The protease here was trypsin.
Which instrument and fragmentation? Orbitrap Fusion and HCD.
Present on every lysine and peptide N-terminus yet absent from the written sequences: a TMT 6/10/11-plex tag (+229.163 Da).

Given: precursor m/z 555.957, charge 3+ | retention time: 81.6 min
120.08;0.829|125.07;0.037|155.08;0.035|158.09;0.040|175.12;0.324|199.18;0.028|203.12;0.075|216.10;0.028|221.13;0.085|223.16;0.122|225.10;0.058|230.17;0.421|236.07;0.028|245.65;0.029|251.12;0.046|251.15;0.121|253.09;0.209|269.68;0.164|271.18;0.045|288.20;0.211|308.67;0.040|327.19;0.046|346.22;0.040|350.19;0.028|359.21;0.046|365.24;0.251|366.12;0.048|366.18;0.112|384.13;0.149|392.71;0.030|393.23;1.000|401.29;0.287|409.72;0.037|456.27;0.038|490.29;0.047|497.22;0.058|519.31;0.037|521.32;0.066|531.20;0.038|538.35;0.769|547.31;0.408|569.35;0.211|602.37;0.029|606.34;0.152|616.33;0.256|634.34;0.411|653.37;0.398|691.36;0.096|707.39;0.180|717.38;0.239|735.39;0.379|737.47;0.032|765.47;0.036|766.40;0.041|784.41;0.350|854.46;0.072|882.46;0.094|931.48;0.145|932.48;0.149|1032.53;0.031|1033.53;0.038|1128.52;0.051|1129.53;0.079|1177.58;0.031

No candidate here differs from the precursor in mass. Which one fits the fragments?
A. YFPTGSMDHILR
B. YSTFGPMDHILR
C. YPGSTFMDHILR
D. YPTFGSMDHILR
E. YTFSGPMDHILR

C - YPGSTFMDHILR. Compare the matched b and y ions: 12 for A, 12 for B, 18 for C, 13 for D and 12 for E.

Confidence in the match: 99%
Explained peaks:
| m/z | ion |
|---|---|
| 120.08 | immonium F |
| 155.08 | int PG |
| 158.09 | y1-NH3 |
| 175.12 | y1 |
| 223.16 | int HI-CO |
| 225.10 | int DH-CO |
| 230.17 | intact tag |
| 251.15 | int HI |
| 253.09 | int DH |
| 269.68 | y4++ |
| 271.18 | y2-NH3 |
| 288.20 | y2 |
| 327.19 | y5++ |
| 365.24 | a1 |
| 366.18 | int DHI |
| 384.13 | int MDH |
| 392.71 | y6++ |
| 393.23 | b1 |
| 401.29 | y3 |
| 490.29 | b2 |
| 497.22 | int MDHI |
| 519.31 | a3 |
| 521.32 | y4-NH3 |
| 531.20 | int FMDH |
| 538.35 | y4 |
| 547.31 | b3 |
| 606.34 | a4 |
| 616.33 | b4-H2O |
| 634.34 | b4 |
| 653.37 | y5 |
| 707.39 | a5 |
| 717.38 | b5-H2O |
| 735.39 | b5 |
| 766.40 | y6-H2O |
| 784.41 | y6 |
| 854.46 | a6 |
| 882.46 | b6 |
| 931.48 | y7 |
| 932.48 | y7 isotope |
| 1032.53 | y8 |
| 1033.53 | y8 isotope |
| 1128.52 | b8 |